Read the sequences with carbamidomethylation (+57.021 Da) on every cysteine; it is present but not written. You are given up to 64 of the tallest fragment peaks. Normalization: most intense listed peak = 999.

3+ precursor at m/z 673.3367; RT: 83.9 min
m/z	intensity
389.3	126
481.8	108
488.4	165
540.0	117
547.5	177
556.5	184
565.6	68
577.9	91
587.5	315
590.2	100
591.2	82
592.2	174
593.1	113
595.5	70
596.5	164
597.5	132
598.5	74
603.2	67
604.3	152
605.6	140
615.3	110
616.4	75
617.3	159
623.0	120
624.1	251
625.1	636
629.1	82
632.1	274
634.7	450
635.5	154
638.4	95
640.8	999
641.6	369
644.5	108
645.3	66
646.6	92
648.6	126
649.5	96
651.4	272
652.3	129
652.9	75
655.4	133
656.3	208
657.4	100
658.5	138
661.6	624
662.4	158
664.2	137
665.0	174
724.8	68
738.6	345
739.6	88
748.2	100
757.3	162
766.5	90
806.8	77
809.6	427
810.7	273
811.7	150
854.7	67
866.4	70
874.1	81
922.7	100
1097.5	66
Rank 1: TKS[Phospho]PTPESSTIASYVTLR 50%; alternatively TKSPT[Phospho]PESSTIASYVTLR 15%; alternatively TKSPTPESS[Phospho]TIASYVTLR 10%; alternatively T[Phospho]KSPTPESSTIASYVTLR 10%
Organism: Mus musculus | Measured neutral mass: 2016.988 Da
Interpreted peaks (first sequence):
| m/z | ion |
|---|---|
| 389.3 | y3 |
| 488.4 | y4 |
| 592.2 | b12-H3PO4 2+ |
| 595.5 | b5 |
| 640.8 | precursor-H3PO4 3+ |
| 651.4 | y5 |
| 652.3 | y5 isotope |
| 664.2 | y12 2+ |
| 738.6 | y6 |
| 739.6 | y6 isotope |
| 809.6 | y7 |
| 810.7 | y7 isotope |
| 922.7 | y8 or b17 2+ |

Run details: The sample was obtained from Mus musculus. Sample details: material: heart; extract: phosphopeptide enrichment (Fe-IMAC); method: LTQ Orbitrap Velos, CID ion trap MS/MS. Digestion protease: trypsin. The method of fragmentation was CID. Expect fragment mass errors of up to 0.5 m/z.